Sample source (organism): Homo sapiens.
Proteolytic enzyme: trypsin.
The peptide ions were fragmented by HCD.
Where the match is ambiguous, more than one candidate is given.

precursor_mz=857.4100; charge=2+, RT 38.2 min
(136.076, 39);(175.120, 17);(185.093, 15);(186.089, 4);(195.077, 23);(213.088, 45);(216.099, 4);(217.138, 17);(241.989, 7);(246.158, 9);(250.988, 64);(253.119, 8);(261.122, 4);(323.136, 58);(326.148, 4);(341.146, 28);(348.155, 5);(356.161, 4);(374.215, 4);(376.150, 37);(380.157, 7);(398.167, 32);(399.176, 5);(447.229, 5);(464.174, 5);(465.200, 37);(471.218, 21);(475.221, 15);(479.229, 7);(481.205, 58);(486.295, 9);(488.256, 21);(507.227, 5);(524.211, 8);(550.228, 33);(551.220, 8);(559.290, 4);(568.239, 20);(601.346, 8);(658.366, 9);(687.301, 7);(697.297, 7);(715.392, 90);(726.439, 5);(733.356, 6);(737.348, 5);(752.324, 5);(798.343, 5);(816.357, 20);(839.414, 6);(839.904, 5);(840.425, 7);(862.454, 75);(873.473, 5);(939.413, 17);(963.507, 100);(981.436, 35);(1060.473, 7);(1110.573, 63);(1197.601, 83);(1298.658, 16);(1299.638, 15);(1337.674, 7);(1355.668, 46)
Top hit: [+42.0106]-TSQGTSFTFGGLNQAR
Certainty: confident
PTMs: acetylation on the N-terminus
Calculated mass: 1712.8118 Da
Matched intensity: 52%
Stretches of unproven order: T1-Q3
Peaks accounted for: 175.12 [y1], 186.09 [int(QG)], 213.09 [b2-H2O], 216.10 [int(SQ)], 246.16 [y2], 341.15 [b3-H2O], 374.22 [y3], 398.17 [b4-H2O], 488.26 [y4], 601.35 [y5], 658.37 [y6], 715.39 [y7], 733.36 [y14-H2O++], 862.45 [y8], 963.51 [y9], 981.44 [b9-H2O], 1110.57 [y10], 1197.60 [y11], 1298.66 [y12], 1337.67 [y13-H2O], 1355.67 [y13]